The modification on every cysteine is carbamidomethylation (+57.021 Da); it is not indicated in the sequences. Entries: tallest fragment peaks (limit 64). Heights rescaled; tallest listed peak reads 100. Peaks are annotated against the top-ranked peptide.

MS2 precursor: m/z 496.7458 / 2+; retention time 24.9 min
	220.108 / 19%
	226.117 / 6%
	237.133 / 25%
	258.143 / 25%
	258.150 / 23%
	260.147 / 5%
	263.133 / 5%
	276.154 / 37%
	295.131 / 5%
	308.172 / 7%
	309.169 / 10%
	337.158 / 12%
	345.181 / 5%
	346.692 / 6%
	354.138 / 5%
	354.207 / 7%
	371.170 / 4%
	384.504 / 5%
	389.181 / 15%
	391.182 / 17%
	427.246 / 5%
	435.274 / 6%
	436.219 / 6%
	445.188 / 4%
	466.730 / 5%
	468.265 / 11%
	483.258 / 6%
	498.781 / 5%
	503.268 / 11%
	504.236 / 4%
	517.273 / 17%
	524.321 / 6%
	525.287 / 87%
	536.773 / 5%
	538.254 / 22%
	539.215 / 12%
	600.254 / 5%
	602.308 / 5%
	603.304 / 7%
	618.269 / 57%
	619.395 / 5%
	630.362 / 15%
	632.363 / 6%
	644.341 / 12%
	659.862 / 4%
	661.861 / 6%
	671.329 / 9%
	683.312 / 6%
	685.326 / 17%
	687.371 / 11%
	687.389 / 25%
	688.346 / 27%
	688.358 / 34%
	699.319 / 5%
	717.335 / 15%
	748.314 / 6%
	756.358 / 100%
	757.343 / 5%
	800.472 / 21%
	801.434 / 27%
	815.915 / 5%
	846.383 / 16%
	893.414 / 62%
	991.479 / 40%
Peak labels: 756.358 (y6) | 893.414 (y7) | 276.154 (y2) | 258.143 (y2-H2O) | 237.133 (b2) | 538.254 (y4) | 391.182 (y3) | 685.326 (y5) | 846.383 (b7) | 717.335 (b6) | 539.215 (int FFDE) | 308.172 (b3) | 699.319 (b6-H2O) | 602.308 (b5)
Matches:
- VHAFFDEK: very high, 99%
Modified residues: none; Elemental formula: C47H65N11O13; Theoretical neutral mass: 991.4763 Da; Error: +0.7 ppm; Share of listed intensity explained: 36%; Backbone bonds with an ion: 7 of 7; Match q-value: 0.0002; Source protein: Glutamate dehydrogenase/leucine dehydrogenase (CCNA_02164, A0A0H3CBC2); Taxon: Caulobacter vibrioides; Peptide ends: one end was not made by the enzyme

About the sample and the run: The sample material stems from Caulobacter vibrioides NA1000. Protein digestion was performed with trypsin. What were the spectra measured on? timsTOF Pro.